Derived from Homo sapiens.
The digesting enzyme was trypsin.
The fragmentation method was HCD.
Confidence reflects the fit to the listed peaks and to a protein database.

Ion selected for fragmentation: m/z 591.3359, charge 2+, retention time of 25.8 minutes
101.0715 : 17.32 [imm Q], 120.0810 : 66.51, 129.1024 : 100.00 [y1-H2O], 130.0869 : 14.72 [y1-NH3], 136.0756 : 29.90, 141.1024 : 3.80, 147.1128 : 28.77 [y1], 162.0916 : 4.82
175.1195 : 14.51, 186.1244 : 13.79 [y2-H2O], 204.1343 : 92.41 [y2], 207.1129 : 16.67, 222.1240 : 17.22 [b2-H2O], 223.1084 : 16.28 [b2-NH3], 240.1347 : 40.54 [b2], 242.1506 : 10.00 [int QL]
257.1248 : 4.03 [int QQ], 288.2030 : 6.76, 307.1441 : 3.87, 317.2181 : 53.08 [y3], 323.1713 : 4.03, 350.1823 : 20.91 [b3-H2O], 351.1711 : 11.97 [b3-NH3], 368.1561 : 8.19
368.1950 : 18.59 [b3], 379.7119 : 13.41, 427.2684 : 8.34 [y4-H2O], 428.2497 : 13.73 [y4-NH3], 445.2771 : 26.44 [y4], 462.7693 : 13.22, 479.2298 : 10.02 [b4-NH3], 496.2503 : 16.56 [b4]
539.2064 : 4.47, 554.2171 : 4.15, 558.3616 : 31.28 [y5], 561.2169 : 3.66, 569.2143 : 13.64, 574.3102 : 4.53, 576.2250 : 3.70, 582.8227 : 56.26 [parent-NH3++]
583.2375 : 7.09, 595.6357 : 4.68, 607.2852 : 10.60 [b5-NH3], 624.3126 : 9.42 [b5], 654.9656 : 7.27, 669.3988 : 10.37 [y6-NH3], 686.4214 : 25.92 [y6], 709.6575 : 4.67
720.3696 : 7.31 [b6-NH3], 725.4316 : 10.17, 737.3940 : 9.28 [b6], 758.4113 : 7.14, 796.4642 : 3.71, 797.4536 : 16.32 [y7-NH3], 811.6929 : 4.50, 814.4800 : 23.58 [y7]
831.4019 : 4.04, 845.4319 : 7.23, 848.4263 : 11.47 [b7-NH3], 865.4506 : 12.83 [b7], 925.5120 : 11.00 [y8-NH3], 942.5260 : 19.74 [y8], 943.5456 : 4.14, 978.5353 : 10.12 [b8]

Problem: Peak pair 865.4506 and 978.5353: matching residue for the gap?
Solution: The gap equals 113.0847 and corresponds to leucine or isoleucine (L/I), which has a residue mass of 113.0841.

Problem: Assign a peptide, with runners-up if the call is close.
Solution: (-17.03)-QKQQQLQLGK (99%)

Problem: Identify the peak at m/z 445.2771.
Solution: m/z: 445.2771 | Ion: y4 | Description: the last 4 residues (QLGK), charge 1+

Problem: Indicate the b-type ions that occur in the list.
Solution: b2, b3, b4, b5, b6, b7 and b8.

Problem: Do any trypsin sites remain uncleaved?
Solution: Missed sites: 1, after K2.